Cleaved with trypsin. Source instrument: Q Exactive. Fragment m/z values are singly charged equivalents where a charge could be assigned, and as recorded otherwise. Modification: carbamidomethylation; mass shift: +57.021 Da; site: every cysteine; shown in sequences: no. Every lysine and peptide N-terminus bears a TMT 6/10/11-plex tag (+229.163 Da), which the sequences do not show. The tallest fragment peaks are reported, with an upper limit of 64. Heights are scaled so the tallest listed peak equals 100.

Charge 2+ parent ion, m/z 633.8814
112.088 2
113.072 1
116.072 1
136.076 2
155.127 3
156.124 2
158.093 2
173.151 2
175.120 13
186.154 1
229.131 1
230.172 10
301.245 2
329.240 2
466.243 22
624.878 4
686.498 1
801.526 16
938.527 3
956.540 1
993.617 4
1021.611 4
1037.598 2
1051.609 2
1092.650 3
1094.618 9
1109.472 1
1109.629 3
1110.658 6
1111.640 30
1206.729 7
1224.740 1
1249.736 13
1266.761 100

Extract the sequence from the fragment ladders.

From precursor m/z 633.8814 and charge 2+, the neutral mass comes to 1265.748 Da.

Stepping through the y ions from the C-terminus, beginning from water plus a proton (19.018):
y1 175.120: +156.102 = R
y(n) 466.243: +291.123 = maybe Q + Y; order not shown
y(n) 938.527: +472.284 = maybe D + K(+229.16); order not shown
Remaining mass between the last y ion and MH+: 328.23 = V with the terminal +229.16

b ladder (N-terminus first), start = proton (1.007):
b1 329.240: +328.233 = V with the terminal +229.16
b2 686.498: +357.258 = K(+229.16)
b3 801.526: +115.028 = D
b5 1021.611: +220.085 = maybe G + Y; order not shown
b6 1092.650: +71.039 = A
The whole peptide (MH+ - H2O) lies 156.09 above the last b ion, matching R

So far the sequence reads VKD[gap 220.085]AR, with masses in place of the unread parts.

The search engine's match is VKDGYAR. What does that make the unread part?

220.085 = GY (calculated 220.085)
Peptide mass: 1265.750 Da (calculated).

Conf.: secure
Interpreted peaks: 112.088: imm R-NH3, 136.076: imm Y, 158.093: y1-NH3, 175.120: y1, 229.131: y2-NH3, 230.172: tag ion, 301.245: a1, 329.240: b1, 466.243: y4, 624.878: precursor-H2O^2, 686.498: b2, 801.526: b3, 938.527: y6, 993.617: a5, 1021.611: b5, 1092.650: b6, 1266.761: precursor